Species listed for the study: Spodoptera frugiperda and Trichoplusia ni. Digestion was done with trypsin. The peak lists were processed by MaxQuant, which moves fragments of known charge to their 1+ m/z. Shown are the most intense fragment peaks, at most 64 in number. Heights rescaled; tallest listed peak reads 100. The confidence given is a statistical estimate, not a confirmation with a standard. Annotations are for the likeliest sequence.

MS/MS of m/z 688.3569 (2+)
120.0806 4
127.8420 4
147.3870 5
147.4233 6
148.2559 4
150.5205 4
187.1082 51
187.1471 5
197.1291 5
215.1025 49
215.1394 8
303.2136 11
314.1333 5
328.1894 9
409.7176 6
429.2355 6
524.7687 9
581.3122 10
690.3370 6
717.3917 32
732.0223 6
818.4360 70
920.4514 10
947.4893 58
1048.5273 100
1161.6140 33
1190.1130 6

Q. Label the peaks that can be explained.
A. y2 (303.2136), y6 (717.3917), y7 (818.4360), y7++ (409.7176), y8 (947.4893), y9 (1048.5273), y9++ (524.7687), y10 (1161.6140), y10++ (581.3122), b2 (215.1025), b3 (328.1894), b4 (429.2355), a2 (187.1082), internal LT-H2O (197.1291), internal LT (215.1394)

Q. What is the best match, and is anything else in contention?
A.
* DVLTETGEIDRK - confident

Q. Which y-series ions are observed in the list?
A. y2, y6, y7, y8, y9 and y10.

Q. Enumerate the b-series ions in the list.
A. b2, b3 and b4.

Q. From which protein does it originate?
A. Bifunctional coenzyme A synthase (LOC113499988, A0A7E5W6Z1, Trichoplusia ni), residues 387 to 398.

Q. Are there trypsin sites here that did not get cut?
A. 1, namely after R11.